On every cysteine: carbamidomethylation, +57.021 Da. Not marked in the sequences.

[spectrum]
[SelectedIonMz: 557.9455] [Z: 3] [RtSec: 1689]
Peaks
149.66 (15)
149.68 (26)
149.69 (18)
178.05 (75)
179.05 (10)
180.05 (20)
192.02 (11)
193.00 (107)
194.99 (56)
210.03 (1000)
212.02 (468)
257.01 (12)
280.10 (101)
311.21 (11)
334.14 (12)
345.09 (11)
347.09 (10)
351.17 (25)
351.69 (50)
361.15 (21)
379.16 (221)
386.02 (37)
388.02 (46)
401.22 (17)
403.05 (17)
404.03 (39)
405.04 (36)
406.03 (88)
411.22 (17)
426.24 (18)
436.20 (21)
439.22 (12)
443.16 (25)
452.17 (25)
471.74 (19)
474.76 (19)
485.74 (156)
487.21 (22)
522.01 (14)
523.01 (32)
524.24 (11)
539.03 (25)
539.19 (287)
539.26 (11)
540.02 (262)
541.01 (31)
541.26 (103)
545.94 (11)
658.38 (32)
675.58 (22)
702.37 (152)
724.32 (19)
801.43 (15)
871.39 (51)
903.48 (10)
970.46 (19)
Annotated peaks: 702.37 = y6, 351.69 = y6²⁺, 801.43 = y7, 401.22 = y7²⁺, 474.76 = y8²⁺, 724.32 = b7, 871.39 = b8, 436.20 = b8²⁺, 970.46 = b9, 485.74 = b9²⁺
Hits:
1. VHTGDDVFVPTIDEK	low, 60%
2. none of these	low, 40%

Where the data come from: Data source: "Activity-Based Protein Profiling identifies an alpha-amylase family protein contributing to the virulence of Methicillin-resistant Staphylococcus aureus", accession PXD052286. The origin of the sample is Staphylococcus aureus. Conditions of this sample: strain: USA300 JE2; material: cells; medium: tryptic soy agar with 100 mM MgCl2; time: 24 h growth; extract: streptavidin enrichment of probe-labelled proteins. Digestion: trypsin. Acquired on LTQ Orbitrap with CID.